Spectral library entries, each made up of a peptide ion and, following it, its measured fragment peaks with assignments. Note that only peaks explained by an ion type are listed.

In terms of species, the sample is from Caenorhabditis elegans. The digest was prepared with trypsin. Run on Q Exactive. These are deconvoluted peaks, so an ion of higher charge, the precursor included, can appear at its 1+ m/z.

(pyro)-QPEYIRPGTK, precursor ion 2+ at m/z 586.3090
147.113 : 70 "y1",
181.097 : 28 "a2",
209.092 : 31 "b2",
248.158 : 6 "y2",
310.138 : 6 "a3",
338.134 : 83 "b3",
402.235 : 53 "y4",
417.744 : 27 "y7++",
473.203 : 34 "a4",
473.262 : 20 "y8-H2O++",
501.193 : 11 "b4",
558.335 : 100 "y5",
577.302 : 14 "precursor-H2O++",
659.349 : 6 "internal PEYIR",
671.417 : 46 "y6",
742.388 : 5 "a6",
770.382 : 43 "b6",
834.489 : 20 "y7",
945.505 : 6 "y8-H2O",
963.527 : 26 "y8",
997.507 : 6 "a9",
1025.508 : 6 "b9"
Reliability: 99%

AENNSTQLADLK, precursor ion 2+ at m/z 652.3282
147.113 : 49 "y1",
173.091 : 100 "a2",
201.086 : 42 "b2",
260.196 : 39 "y2",
559.346 : 18 "y5",
788.449 : 38 "y7",
875.486 : 46 "y8",
1103.562 : 20 "y10"
Reliability: 99%